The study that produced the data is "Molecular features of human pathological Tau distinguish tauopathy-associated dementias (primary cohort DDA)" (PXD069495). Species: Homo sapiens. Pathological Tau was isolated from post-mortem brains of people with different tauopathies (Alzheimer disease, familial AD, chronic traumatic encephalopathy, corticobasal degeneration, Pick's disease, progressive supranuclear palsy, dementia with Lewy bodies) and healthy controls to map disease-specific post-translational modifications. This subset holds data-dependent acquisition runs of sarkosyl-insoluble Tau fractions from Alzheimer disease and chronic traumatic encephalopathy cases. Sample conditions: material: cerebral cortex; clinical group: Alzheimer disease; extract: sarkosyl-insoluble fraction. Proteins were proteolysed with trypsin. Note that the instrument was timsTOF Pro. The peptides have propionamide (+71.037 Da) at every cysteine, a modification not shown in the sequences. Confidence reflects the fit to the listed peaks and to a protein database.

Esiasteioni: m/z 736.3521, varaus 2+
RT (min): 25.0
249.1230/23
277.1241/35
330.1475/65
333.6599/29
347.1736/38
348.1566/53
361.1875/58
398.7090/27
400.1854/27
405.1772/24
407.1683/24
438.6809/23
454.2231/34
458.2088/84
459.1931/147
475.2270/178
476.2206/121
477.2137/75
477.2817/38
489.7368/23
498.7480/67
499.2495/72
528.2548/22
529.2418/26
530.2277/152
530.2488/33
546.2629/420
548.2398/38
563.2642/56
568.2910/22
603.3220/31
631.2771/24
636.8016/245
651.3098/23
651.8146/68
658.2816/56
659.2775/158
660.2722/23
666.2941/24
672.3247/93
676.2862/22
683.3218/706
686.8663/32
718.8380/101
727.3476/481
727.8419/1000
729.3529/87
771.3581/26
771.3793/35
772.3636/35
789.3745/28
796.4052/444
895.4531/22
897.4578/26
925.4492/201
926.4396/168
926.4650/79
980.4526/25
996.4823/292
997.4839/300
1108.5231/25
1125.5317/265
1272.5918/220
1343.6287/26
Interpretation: QAFEAELHANADR, confident, 99%
Theoretical neutral mass: 1470.6852 Da; Intensity explained: 87%; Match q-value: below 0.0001; Organism: Homo sapiens; Cleavage: one end was not made by the enzyme
Annotation: 361.1875 -> y3 | 475.2270 -> y4 | 546.2629 -> y5 | 683.3218 -> y6 | 796.4052 -> y7 | 398.7090 -> y7²⁺ | 925.4492 -> y8 | 996.4823 -> y9 | 498.7480 -> y9²⁺ | 1125.5317 -> y10 | 563.2642 -> y10²⁺ | 1272.5918 -> y11 | 636.8016 -> y11²⁺ | 1343.6287 -> y12 | 672.3247 -> y12²⁺ | 347.1736 -> b3 | 476.2206 -> b4 | 676.2862 -> b6 | 789.3745 -> b7 | 926.4396 -> b8 | 997.4839 -> b9 | 499.2495 -> b9²⁺ | 528.2548 -> y5-H2O | 666.2941 -> y6-NH3 | 454.2231 -> y8-H2O²⁺ | 489.7368 -> y9-H2O²⁺ | 1108.5231 -> y10-NH3 | 330.1475 -> b3-NH3 | 458.2088 -> b4-H2O | 459.1931 -> b4-NH3 | 529.2418 -> b5-H2O | 530.2277 -> b5-NH3 | 658.2816 -> b6-H2O | 659.2775 -> b6-NH3 | 771.3581 -> b7-H2O | 772.3636 -> b7-NH3 | 980.4526 -> b9-NH3 | 727.3476 -> precursor-H2O²⁺ | 727.8419 -> precursor-NH3²⁺ | 348.1566 -> int AFE